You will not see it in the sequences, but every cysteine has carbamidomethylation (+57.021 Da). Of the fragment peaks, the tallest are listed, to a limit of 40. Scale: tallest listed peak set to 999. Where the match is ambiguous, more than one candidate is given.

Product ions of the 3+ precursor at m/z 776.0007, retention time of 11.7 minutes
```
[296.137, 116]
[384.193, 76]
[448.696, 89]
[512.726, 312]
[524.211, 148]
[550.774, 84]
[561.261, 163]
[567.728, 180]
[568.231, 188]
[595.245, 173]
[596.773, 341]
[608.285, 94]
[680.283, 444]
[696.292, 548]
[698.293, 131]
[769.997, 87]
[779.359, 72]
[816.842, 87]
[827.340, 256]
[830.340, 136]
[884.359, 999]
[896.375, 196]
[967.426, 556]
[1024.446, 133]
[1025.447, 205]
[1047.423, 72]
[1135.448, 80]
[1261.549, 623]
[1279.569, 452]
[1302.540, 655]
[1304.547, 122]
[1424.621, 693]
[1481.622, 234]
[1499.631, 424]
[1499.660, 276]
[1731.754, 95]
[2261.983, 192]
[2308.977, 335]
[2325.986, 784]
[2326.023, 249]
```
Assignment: TLHPDNM(ox)AAGPASYGMTDTM(ox)GR
ID confidence: 0.90
Other possibilities: -
Mods: oxidation on M7 and oxidation on M20
Elemental formula: C94H148N28O35S3
Precursor error: -0.9 ppm
Backbone bonds with an ion: 10 of 21
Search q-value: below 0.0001
Source protein: GGGtGRT protein (Amuc_1903, B2UNK1)
Protein positions: 265-286
Taxon: Akkermansia muciniphila
Precursor neutral mass: 2324.980 Da
Peak assignments: 595.245 [y5] | 696.292 [y6] | 827.340 [y7] | 884.359 [y8] | 1047.423 [y9] | 524.211 [y9^2] | 567.728 [y10^2] | 1302.540 [y12] | 680.283 [y13^2] | 448.696 [b8^2] | 967.426 [b9] | 1024.446 [b10] | 512.726 [b10^2] | 561.261 [b11^2] | 596.773 [b12^2] | 1279.569 [b13] | 1499.660 [b15] | 1731.754 [b17] | 1261.549 [b13-H2O] | 1424.621 [b14-H2O] | 1481.622 [b15-H2O] | 769.997 [precursor-H2O^3] | 2325.986 [precursor] | 568.231 [y10^2+i]

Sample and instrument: Sampled organism(s): Akkermansia muciniphila ATCC BAA-835. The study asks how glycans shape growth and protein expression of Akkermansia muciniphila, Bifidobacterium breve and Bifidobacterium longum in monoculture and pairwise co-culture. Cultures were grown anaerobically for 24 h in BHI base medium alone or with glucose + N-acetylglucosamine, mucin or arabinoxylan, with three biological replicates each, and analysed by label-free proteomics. Experimental condition: strain: ATCC BAA-835; treatment: monoculture; medium: BHI base medium; material: cell pellet; time: 24 h. Enzymatic digestion was performed using trypsin. These spectra were measured on timsTOF Pro.